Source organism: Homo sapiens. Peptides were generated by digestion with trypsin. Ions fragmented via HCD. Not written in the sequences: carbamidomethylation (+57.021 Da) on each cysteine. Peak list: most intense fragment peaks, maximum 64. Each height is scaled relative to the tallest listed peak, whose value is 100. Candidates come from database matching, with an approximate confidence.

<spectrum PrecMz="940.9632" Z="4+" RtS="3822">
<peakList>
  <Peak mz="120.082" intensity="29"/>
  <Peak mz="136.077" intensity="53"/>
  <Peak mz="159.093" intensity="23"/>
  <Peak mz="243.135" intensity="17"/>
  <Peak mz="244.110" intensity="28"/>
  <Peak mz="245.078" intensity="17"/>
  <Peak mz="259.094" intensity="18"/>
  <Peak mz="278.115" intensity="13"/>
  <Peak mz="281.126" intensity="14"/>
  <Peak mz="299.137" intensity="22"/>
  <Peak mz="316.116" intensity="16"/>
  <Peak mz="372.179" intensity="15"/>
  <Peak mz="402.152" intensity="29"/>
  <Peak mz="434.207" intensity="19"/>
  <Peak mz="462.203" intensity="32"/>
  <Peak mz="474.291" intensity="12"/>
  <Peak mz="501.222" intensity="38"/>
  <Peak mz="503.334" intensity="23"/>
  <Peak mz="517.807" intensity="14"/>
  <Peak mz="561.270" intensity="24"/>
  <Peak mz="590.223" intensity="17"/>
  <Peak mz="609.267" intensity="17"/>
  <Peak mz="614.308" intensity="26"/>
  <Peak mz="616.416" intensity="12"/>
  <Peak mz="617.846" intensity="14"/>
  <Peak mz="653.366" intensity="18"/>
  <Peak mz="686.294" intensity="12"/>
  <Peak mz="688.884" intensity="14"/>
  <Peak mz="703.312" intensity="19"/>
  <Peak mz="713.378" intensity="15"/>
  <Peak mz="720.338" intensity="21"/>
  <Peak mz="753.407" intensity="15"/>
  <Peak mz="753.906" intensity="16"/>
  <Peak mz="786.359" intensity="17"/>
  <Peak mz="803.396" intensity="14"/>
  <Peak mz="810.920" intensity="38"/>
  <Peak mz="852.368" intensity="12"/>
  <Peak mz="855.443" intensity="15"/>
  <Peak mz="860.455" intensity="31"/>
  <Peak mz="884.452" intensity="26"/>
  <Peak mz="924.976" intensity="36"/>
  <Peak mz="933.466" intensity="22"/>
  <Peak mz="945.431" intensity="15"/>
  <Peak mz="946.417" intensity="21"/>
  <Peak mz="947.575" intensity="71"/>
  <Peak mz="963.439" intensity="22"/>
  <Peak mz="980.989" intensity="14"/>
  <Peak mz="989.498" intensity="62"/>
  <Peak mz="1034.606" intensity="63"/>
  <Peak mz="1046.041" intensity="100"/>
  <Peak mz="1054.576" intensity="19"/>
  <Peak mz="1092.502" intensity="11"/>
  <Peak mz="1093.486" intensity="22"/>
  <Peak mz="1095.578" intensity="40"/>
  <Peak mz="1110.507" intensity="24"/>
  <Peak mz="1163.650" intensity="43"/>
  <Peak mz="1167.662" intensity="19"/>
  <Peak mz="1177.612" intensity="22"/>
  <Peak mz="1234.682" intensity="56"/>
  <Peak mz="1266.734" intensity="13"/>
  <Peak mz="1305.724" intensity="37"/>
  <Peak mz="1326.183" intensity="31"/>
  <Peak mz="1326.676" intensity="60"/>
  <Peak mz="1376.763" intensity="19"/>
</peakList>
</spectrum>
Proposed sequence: GSYNGQIGWFPSNYVLEEVDEAAAESPSFLSLRK
Probability: 0.99
PTMs: none
Formula: C170H250N42O55
Theoretical neutral mass: 3759.8057 Da
Mass error: +4.8 ppm
Intensity explained: 83%
Protein match: Cytoplasmic protein NCK2 (NCK2, O43639)
Protein positions: 151-184
Precursor neutral mass: 3759.824 Da
Fragment matches: 120.082 Imm-F, 136.077 Imm-Y, 159.093 Imm-W, 243.135 LE internal, 244.110 GW internal, 245.078 DE internal, 259.094 EE internal, 278.115 YN internal, 281.126 PSN-H2O internal, 299.137 PSN internal, 316.116 DEA internal, 372.179 LEE internal, 462.203 PSNY internal, 474.291 y8++, 503.334 y4, 517.807 y9++, 561.270 PSNYV internal, 590.223 b6-NH3, 616.416 y5, 617.846 y11++, 653.366 y12++, 688.884 y13++, 703.312 b7-NH3, 720.338 b7, 753.407 y14++, 753.906 y14++ M+1, 810.920 y15++, 860.455 y16++, 884.452 y24+++, 924.976 y17++, 933.466 y25+++, 945.431 b9-H2O, 946.417 b9-NH3, 947.575 y8, 963.439 b9, 980.989 y18-NH3++, 989.498 y18++, 1034.606 y9, 1046.041 y19++, 1092.502 b10-H2O, 1093.486 b10-NH3, 1095.578 y20++, 1110.507 b10, 1163.650 y10, 1234.682 y11, 1305.724 y12, 1326.183 y24++, 1326.676 y24++ M+1, 1376.763 y13